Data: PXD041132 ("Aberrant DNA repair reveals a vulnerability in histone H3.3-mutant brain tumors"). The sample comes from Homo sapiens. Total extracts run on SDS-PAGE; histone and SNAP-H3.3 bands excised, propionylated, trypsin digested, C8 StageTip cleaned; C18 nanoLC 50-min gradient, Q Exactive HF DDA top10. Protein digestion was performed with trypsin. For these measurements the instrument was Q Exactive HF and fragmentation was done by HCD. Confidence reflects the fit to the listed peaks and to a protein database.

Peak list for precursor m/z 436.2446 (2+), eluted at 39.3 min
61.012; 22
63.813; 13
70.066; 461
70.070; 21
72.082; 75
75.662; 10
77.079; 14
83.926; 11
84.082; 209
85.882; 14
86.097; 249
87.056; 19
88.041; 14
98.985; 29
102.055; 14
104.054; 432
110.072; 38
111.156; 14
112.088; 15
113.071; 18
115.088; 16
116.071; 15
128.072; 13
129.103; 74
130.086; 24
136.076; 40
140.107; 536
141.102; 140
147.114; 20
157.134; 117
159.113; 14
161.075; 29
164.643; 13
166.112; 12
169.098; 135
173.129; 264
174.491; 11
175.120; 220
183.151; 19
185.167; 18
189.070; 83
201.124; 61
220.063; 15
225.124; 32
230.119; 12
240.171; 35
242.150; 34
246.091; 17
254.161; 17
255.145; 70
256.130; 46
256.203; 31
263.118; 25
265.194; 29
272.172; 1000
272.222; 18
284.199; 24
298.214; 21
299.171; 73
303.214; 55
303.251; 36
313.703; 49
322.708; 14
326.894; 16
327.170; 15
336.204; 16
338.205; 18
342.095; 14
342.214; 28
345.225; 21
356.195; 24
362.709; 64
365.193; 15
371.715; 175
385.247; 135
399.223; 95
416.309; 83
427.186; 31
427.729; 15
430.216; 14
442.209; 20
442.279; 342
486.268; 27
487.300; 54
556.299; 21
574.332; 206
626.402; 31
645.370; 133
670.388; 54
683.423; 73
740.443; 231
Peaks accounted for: y1+ +R = 175.120 | y2+ +P = 272.172 | y4+ +GI = 442.279 | y5+ +K(+56.03) = 626.402 | y5++ = 313.703 | y6+ +G = 683.423 | y6++ = 342.214 | y7+ +G = 740.443 | b2+ +MG = 189.070 | b3+ +G = 246.091 | b4+ +K(+56.03) = 430.216 | y2-H2O+ = 254.161 | y2-NH3+ = 255.145 | a2+ = 161.075 | precursor-NH3++ = 427.729 | GK(+56.03) internal = 242.150 | GGK(+56.03) internal = 299.171 | GGK(+56.03)G internal = 356.195 | immonium P = 70.066 | immonium L/I = 86.097 | immonium M = 104.054 | immonium R-NH3 = 112.088
Top candidate: MGGK(+56.03)GIPR
Probability: 90%
Modified residues: propionylation on K4
Error: +0.1 ppm
Bonds covered: 6 of 7
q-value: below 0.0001
Taxon: Homo sapiens